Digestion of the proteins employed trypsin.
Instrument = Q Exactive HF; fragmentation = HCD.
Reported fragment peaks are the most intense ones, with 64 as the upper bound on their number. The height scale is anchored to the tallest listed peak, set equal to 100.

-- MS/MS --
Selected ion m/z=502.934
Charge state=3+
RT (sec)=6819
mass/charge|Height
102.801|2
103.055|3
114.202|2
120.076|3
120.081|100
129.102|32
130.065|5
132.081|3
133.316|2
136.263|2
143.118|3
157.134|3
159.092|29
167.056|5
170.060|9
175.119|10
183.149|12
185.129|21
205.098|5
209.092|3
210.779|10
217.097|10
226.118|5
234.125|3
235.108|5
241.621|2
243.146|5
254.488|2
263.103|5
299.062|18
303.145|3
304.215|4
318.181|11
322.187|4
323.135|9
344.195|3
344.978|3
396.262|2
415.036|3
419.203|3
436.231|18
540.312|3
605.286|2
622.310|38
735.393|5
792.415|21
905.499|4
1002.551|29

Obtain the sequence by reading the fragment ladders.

Precursor (3+) at m/z 502.934: neutral mass 1505.780 Da.

The y-ion series, read from the C-terminus, with a start of 19.018 (water plus a proton):
y1 175.119: +156.101 = R
y2 322.187: +147.068 = F
y3 436.231: +114.044 = N
y4 622.310: +186.079 = W
y5 735.393: +113.083 = L/I
y6 792.415: +57.022 = G
y7 905.499: +113.084 = L/I
y8 1002.551: +97.052 = P
Delta mass, final y ion to intact peptide (MH+): 504.24 = a gap (residues unknown)

From these steps alone: [504.24 Da]PLGLWNFR. Each L may be isoleucine.

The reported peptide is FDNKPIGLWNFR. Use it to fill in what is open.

FDNK weighs 504.233, for the gap of 504.24.
Its calculated mass is 1505.778 Da, and the precursor gives 1505.780.

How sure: near certain, 99%
Fragment assignments: 120.081 Imm-F | 622.310 y4+ | 1002.551 y8+ | 159.092 Imm-W | 792.415 y6+ | 436.231 y3+ | 175.119 y1+ | 735.393 y5+ | 243.146 int NK | 263.103 b2+ | 235.108 a2+ | 322.187 y2+ | 905.499 y7+ | 419.203 y3-NH3+ | 303.145 y4-NH3++ | 605.286 y4-NH3+ | 396.262 int KPIG